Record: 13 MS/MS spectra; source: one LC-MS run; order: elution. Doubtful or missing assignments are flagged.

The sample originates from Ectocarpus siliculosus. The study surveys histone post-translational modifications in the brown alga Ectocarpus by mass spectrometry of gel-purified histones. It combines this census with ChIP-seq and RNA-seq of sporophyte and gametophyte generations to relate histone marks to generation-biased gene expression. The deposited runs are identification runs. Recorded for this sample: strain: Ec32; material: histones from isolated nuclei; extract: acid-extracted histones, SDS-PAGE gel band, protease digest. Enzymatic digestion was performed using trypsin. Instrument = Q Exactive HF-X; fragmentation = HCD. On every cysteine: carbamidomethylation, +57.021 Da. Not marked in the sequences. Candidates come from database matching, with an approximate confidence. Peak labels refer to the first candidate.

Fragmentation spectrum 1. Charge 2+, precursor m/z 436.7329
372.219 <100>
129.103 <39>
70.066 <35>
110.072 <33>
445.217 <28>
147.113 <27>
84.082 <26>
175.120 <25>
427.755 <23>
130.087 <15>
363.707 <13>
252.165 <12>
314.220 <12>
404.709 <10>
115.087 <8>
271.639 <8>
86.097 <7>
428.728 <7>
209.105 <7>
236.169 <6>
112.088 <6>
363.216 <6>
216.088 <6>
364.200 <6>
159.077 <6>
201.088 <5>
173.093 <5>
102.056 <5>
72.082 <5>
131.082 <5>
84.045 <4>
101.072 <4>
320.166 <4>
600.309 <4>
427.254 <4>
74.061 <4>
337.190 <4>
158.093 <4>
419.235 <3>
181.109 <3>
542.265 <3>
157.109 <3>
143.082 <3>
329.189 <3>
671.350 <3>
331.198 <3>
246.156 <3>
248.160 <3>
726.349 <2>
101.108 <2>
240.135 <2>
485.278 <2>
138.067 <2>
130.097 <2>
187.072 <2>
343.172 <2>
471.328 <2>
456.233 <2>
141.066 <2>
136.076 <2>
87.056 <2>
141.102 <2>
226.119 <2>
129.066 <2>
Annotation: imm. P 70.07, imm. K-NH3 84.08, imm. K 101.11, imm. R-NH3 112.09, y1-H2O 129.10, y1-NH3 130.09, y1 147.11, b6++ 271.64, b7++ 320.17, y3 331.20, b5 445.22, y5 485.28, b6 542.27, b8 726.35
Rank 1: RGSSGPPSK [95%]
Theoretical neutral mass: 871.4512 Da; Backbone bonds with an ion: 5 of 8; Order not fixed by the main ion series: R1-S4

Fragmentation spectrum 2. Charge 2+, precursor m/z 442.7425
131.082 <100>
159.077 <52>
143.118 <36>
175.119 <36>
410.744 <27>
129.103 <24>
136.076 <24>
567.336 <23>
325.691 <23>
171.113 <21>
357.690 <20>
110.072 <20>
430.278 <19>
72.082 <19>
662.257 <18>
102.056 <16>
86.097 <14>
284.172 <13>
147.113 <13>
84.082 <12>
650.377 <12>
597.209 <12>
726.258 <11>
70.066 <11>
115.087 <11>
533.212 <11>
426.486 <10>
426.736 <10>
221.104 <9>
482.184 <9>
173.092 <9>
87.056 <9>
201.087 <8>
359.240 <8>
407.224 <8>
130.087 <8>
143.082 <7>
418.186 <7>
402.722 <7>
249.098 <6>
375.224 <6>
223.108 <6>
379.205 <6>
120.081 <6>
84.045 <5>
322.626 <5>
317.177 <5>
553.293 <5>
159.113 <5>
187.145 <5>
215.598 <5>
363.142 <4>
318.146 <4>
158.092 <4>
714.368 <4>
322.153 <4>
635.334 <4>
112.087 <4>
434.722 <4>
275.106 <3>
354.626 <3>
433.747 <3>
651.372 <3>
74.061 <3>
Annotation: imm. V 72.08, imm. L/I 86.10, imm. H 110.07, imm. R-NH3 112.09, a2 143.12, y1-NH3 158.09, b2 171.11, y1 175.12, y5++ 284.17, b3 318.15, y6-CH4SO++ 325.69, y6++ 357.69, y3 359.24, y7-CH4SO++ 375.22, y7++ 407.22, precursor-CH4SO++ 410.74, y4 430.28, y5 567.34, y6-CH4SO 650.38, y6 714.37
Rank 1: AVM(+15.99)HAALR [99%]
Theoretical neutral mass: 883.4698 Da; Backbone bonds with an ion: 6 of 7; Order not fixed by the main ion series: A6-L7

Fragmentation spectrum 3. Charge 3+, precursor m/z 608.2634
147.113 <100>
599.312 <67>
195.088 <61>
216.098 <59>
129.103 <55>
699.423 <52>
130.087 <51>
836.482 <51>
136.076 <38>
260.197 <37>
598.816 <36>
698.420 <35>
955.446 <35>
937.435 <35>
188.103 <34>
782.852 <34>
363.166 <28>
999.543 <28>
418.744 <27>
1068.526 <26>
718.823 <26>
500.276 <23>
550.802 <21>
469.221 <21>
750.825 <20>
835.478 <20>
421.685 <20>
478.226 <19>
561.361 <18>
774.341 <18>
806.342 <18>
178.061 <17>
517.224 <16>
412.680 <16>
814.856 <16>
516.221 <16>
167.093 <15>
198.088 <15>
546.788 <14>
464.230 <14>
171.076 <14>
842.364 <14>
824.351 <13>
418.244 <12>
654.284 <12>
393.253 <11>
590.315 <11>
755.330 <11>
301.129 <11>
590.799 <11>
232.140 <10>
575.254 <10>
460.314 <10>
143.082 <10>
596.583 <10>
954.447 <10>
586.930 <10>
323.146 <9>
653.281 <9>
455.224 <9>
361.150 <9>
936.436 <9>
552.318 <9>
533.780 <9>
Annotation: imm. Y 136.08, a2 167.09, b2 195.09, y2 232.14, b3 323.15, precursor-CH4SO+++ 586.93, y13-CH4SO++ 718.82, y13++ 750.83, y14-CH4SO++ 782.85, y14-NH3++ 806.34, y14++ 814.86
Rank 1: GHQGGSM(+15.99)EVEDRYEGR [60%]
Probable co-eluting peptide: NTYHHTSLIK, charge 2, m/z 607.32; its peaks: y1 147.11, b2 216.10, y2 260.20, y4 460.31, b4 516.22, y5 561.36, b5 653.28, y6 698.42, y7 835.48, b8 954.45

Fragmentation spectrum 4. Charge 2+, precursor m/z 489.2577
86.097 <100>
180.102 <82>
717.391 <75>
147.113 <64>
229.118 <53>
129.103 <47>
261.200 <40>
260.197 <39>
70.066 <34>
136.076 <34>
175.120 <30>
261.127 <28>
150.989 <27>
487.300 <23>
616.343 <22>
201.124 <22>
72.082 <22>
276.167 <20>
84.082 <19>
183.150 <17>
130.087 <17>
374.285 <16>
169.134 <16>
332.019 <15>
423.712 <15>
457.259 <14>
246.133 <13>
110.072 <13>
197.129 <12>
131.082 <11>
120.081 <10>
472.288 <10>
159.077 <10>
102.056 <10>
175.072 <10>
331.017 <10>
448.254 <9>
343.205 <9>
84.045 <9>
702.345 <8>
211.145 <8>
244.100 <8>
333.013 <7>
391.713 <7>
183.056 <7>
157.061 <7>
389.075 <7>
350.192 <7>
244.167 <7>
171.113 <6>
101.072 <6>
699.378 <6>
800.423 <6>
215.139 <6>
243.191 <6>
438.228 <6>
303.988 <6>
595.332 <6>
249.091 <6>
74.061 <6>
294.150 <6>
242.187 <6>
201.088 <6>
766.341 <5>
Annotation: imm. T 74.06, imm. E-H2O 84.05, imm. L/I 86.10, imm. Q 101.07, imm. E 102.06, y1 175.12, b2-CH4SO 197.13, b2 261.13, y6-H2O++ 350.19, y7-H2O++ 423.71, precursor-CH4SO++ 457.26, y4 487.30, y5 616.34, y6-H2O 699.38, y6 717.39, y7-CH4SO 800.42
Rank 1: LM(+15.99)TEAQIR [99%]
Theoretical neutral mass: 976.5012 Da; Backbone bonds with an ion: 4 of 7; Order not fixed by the main ion series: L1-M2, A5-I7

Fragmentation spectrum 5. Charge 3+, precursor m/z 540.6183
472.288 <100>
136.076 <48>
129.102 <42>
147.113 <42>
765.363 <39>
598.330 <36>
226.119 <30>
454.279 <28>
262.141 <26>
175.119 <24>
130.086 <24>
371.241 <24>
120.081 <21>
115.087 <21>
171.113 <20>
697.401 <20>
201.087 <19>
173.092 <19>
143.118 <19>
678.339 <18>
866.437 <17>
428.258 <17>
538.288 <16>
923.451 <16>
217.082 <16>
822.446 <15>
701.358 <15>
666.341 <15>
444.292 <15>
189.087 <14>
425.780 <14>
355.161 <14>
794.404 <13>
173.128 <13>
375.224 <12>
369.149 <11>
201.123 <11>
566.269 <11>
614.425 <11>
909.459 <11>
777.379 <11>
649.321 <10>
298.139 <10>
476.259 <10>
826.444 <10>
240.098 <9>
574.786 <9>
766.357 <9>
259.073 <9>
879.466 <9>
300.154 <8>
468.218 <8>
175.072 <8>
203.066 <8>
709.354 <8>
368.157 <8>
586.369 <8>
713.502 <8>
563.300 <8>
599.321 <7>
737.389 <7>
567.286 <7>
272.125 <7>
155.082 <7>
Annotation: y1-H2O 129.10, y1-NH3 130.09, imm. Y 136.08, y1 147.11, y2 262.14, int PQE 355.16, b3 371.24, y3 375.22, a4 444.29, b4-H2O 454.28, b4 472.29, y4 538.29, y9-NH3++ 566.27, y9++ 574.79, y5-NH3 649.32, y5 666.34, b6 697.40, y6-NH3 777.38, y6 794.40, b7 826.44, y7 923.45
Rank 1: RTLTPQEQQYLDK [99%]
Theoretical neutral mass: 1618.8315 Da; Backbone bonds with an ion: 9 of 12; Order not fixed by the main ion series: R1-L3, P5-Q6
Probable co-eluting peptide: SGSHVVLAALK, charge 2, m/z 541.32; its peaks: b5 468.22, b6 567.29, y6 614.43, b9 822.45

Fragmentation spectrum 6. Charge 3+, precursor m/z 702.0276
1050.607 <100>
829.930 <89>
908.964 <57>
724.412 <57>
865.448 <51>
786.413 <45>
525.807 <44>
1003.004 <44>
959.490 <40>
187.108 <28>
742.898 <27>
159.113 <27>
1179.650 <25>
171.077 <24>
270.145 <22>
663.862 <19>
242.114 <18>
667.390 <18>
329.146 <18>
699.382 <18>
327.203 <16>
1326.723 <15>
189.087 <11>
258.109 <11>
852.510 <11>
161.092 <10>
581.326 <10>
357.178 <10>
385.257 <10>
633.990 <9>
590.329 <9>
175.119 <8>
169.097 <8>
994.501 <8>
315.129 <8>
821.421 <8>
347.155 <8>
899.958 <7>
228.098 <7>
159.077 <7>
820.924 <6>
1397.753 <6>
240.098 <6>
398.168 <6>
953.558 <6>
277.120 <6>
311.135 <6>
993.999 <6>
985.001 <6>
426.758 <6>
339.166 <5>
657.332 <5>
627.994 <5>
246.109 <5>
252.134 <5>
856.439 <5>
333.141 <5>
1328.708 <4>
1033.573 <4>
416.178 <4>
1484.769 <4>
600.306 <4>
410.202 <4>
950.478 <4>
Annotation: int SA 159.08, a2 159.11, int ST-CO 161.09, b2-H2O 169.10, int ST-H2O 171.08, y1 175.12, b2 187.11, int ST 189.09, int SAS-H2O 228.10, int SAS 246.11, b3-H2O 270.15, int FE 277.12, int PTK 327.20, int SASS 333.14, int STSA 347.16, b4-H2O 357.18, y3 385.26, y8++ 426.76, y10++ 525.81, y11-H2O++ 581.33, y11++ 590.33, y12++ 663.86, y6 667.39, y13++ 699.38, y7 724.41, y14++ 742.90, y15++ 786.41, y16-H2O++ 820.92, y16-NH3++ 821.42, y16++ 829.93, y8 852.51, y17-H2O++ 856.44, y17++ 865.45, y18-H2O++ 899.96, y18++ 908.96, y19-H2O++ 950.48, y9 953.56, y19++ 959.49, y20-H2O++ 994.00, y20-NH3++ 994.50, y20++ 1003.00, y10-NH3 1033.57, y10 1050.61, y11 1179.65, y12 1326.72, y13 1397.75
Rank 1: VSTSASSSAFEPTKGPNAPLR [99%]
Theoretical neutral mass: 2103.0596 Da; Backbone bonds with an ion: 17 of 20; Order not fixed by the main ion series: P16-A18, P19-L20

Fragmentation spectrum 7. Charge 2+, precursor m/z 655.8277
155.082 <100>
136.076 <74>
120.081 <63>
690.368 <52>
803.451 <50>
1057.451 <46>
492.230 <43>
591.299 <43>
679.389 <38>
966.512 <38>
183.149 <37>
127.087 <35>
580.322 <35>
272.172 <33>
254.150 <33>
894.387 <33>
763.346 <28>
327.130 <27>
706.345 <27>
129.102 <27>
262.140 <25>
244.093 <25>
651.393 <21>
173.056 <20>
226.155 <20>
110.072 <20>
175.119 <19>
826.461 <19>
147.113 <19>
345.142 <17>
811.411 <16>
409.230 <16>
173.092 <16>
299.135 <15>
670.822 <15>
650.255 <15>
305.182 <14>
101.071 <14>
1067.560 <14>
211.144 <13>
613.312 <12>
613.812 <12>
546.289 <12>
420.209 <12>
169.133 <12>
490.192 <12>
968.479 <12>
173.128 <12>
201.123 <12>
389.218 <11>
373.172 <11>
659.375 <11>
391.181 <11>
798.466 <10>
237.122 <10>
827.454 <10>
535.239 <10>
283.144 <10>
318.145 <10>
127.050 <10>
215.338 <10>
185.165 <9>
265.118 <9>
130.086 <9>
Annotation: y1-H2O 129.10, y1-NH3 130.09, imm. Y 136.08, y1 147.11, b2 173.06, b3 244.09, y2 262.14, b4-H2O 327.13, b4 345.14, y3-H2O 373.17, y3 391.18, b5-H2O 490.19, y4 492.23, y5 591.30, y6 690.37, y7 803.45, y8 966.51, y9 1067.56
Rank 1: GDATYLVVTEDK [99%]
Theoretical neutral mass: 1309.6402 Da; Backbone bonds with an ion: 10 of 11; Order not fixed by the main ion series: G1-D2
Probable co-eluting peptide: GPVYMLDDDGTK, charge 2, m/z 655.80; its peaks: b2 155.08, b3 254.15, y3 305.18, y4 420.21, y5 535.24, y7 763.35, y8 894.39, y9 1057.45

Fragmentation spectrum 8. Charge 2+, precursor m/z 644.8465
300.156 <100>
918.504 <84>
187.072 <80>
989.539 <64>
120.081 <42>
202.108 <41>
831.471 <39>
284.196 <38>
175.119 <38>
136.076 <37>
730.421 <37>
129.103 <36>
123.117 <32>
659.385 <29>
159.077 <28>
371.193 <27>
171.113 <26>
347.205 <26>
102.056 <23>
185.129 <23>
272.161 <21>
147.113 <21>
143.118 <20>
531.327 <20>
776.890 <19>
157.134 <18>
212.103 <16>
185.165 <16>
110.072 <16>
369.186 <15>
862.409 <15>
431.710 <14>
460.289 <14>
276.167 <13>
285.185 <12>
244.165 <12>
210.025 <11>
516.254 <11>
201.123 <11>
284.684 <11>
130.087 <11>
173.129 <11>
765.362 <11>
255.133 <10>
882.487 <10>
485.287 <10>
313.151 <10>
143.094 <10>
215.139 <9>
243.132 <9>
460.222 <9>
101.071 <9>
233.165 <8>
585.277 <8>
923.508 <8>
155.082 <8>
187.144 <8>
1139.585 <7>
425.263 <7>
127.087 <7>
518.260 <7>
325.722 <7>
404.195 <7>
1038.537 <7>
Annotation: imm. Q 101.07, int AL-CO 157.13, a2 159.08, y1 175.12, int AL 185.13, b2 187.07, a3 272.16, y2 276.17, b3 300.16, y3 347.21, b4 371.19, y4 460.29, y5 531.33, y6 659.39, y7 730.42, y8 831.47, y9 918.50, y10 989.54
Rank 1: DALASTAQALATR [99%]
Theoretical neutral mass: 1287.6783 Da; Backbone bonds with an ion: 11 of 12; Order not fixed by the main ion series: D1-A2

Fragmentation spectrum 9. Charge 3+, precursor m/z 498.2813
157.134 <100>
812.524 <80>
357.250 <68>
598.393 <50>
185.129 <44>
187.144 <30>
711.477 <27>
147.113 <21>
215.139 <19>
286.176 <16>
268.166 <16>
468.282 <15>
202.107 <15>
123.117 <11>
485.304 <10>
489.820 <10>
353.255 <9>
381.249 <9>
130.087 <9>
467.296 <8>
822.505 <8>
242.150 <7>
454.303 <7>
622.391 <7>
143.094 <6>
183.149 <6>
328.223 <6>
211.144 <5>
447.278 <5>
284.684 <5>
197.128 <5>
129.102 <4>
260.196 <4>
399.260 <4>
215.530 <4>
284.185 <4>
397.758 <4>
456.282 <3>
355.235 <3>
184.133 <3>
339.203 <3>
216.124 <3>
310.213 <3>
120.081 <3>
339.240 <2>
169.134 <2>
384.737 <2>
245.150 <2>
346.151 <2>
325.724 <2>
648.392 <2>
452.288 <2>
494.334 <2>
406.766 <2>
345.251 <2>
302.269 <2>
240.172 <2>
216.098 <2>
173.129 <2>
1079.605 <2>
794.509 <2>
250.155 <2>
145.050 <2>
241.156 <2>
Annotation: imm. F 120.08, a2 173.13, y5 648.39, y9 1079.61
Rank 1: VTNVFGNIMTLKR [60%]
Probable co-eluting peptide: ALTLLQPIK, charge 2, m/z 498.83; its peaks: y1 147.11, b2 185.13, y2 260.20, b3 286.18, y3 357.25, b4 399.26, y5 598.39, y6 711.48, y7 812.52

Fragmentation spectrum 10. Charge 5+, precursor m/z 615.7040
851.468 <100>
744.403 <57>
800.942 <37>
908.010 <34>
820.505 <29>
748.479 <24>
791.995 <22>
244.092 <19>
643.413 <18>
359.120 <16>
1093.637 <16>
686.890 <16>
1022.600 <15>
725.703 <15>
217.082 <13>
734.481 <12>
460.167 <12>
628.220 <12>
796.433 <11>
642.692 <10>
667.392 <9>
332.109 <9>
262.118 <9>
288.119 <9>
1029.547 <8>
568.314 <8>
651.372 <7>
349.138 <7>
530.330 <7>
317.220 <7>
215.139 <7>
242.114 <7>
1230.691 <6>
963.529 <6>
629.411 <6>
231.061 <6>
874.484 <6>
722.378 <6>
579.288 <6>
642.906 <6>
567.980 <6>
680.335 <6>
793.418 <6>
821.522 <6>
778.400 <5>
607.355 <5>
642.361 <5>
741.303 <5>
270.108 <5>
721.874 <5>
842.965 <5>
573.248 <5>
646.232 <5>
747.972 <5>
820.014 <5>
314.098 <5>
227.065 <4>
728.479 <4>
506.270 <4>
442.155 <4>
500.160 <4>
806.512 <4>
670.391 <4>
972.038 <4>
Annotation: y9++ 506.27, y6 670.39, y19+++ 725.70, y8 874.48
Rank 1: PGPFSVAEDPGDFHIFNVHHGFPEGLVR [60%]
Probable co-eluting peptide: DATDDQITIDAAHAILEHNVGIK, charge 4, m/z 615.81; its peaks: b3 288.12, y3 317.22, y5 530.33, b6 646.23, y6 667.39, y7 796.43, y9 1022.60, y10 1093.64, y11 1230.69

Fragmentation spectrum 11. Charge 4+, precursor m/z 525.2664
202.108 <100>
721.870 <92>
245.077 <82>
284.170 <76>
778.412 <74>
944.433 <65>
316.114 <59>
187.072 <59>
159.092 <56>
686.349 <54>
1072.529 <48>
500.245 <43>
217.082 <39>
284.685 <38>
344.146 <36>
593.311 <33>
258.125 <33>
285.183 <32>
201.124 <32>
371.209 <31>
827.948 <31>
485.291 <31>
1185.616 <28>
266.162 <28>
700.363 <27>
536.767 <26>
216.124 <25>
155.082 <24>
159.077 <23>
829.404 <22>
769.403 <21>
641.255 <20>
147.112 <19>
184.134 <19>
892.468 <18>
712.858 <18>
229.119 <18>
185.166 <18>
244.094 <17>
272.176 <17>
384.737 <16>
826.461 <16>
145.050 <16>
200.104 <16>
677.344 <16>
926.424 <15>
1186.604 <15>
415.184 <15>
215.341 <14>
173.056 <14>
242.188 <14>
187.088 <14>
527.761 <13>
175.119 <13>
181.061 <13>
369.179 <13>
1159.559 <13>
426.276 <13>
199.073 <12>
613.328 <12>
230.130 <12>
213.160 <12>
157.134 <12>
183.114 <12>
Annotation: y1 147.11, int AD-CO 159.08, imm. W 159.09, int SL-H2O 183.11, int VL-CO 185.17, int AD 187.07, int ES-H2O 199.07, b3 200.10, int SL 201.12, int VL 213.16, int ES 217.08, int EV 229.12, int AW-CO 230.13, int LK 242.19, int DE 245.08, int AW 258.13, y2-H2O 266.16, y2 284.17, int ADE 316.11, int DEV 344.15, int LAW 371.21, int ADEV 415.18, y4 500.25, y9-H2O++ 527.76, y9++ 536.77, y10++ 593.31, y5 613.33, y11-H2O++ 677.34, y11++ 686.35, y6 700.36, y12-H2O++ 712.86, y12++ 721.87, y13-H2O++ 769.40, y13++ 778.41, y14++ 827.95, y7 829.40, y15++ 892.47, y8-H2O 926.42, y8 944.43, y9 1072.53, y10 1185.62
Rank 1: GAADEVLAWLKDESLTDHK [99%]
Theoretical neutral mass: 2097.0378 Da; Backbone bonds with an ion: 15 of 18; Order not fixed by the main ion series: G1-A3, T16-D17

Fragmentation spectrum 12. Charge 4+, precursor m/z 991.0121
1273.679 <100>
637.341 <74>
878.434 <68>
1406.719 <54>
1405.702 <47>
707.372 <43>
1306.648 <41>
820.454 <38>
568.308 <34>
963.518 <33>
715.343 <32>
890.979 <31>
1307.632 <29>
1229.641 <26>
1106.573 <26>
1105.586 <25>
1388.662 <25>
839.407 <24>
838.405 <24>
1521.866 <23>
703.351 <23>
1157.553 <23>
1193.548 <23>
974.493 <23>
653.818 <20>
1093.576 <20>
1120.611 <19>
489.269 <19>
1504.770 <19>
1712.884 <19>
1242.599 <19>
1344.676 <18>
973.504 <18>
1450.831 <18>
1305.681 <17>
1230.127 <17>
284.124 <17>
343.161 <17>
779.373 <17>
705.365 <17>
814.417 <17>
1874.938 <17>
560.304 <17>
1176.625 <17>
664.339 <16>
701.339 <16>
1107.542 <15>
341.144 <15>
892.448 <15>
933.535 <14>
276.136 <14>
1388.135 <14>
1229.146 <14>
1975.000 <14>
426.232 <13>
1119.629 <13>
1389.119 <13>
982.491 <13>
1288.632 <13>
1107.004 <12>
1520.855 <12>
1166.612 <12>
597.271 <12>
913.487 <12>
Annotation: int M(+15.99)K 276.14, int PAD 284.12, int PADG 341.14, int GDGI 343.16, y5 489.27, y6 560.30, b11++ 597.27, y13++ 637.34, b12++ 653.82, b7 701.34, b13++ 703.35, y7 707.37, y8 820.45, b8 838.41, b8 iso1 839.41, y9 933.54, y22++ 1093.58, y11 1105.59, y12 1176.63, b11 1193.55, y25++ 1229.15, y25++ iso1 1229.64, y13 1273.68, b12-H2O 1288.63, b12 1306.65, b26++ 1344.68, b13-NH3 1388.66, b13 1405.70, b14 1504.77, y18 1712.88, b18 1874.94
Rank 1: DGTSQLVHPEELVVGDVVVM(+15.99)KPGDGIPADGLLFAGEGVK [90%]
Theoretical neutral mass: 3960.0190 Da; Backbone bonds with an ion: 17 of 38; Order not fixed by the main ion series: D1-V7, P9-E11, G15-V17, V19-K21, P22-I26, D29-G30, G35-K39

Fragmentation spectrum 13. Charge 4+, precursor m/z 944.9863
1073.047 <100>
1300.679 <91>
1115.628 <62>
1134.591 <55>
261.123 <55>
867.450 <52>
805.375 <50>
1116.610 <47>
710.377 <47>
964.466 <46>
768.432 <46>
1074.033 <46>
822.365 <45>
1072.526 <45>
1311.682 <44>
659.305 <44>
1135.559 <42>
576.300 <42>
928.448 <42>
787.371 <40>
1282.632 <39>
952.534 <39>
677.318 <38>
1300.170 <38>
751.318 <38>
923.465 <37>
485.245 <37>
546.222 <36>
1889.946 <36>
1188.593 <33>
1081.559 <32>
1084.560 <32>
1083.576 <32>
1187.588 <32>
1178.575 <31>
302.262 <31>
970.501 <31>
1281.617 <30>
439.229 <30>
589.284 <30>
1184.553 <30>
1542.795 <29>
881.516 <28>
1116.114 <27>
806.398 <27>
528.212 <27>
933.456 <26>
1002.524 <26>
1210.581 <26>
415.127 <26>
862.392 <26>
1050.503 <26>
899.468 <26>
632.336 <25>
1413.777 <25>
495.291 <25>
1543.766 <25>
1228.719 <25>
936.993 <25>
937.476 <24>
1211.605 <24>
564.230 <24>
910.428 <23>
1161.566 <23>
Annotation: int PQGGV 439.23, y4 485.25, b5-H2O 546.22, b5 564.23, b6-H2O 659.31, b6 677.32, y7 768.43, b7-H2O 787.37, b7 805.38, y8 881.52, y10 1115.63, b10-NH3 1161.57, b10 1178.58, y11 1228.72, y26++ 1300.17, y26++ iso1 1300.68, y14 1413.78, y18 1889.95
Rank 1: ESM(+15.99)SLLQPYLPQGGVSALPYSEGGALYALGLIHSNK [90%]
Theoretical neutral mass: 3775.9131 Da; Backbone bonds with an ion: 11 of 35; Order not fixed by the main ion series: E1-L5, P8-L10, P11-L18, P19-E22, G23-A25, Y27-A28, G30-I32, H33-K36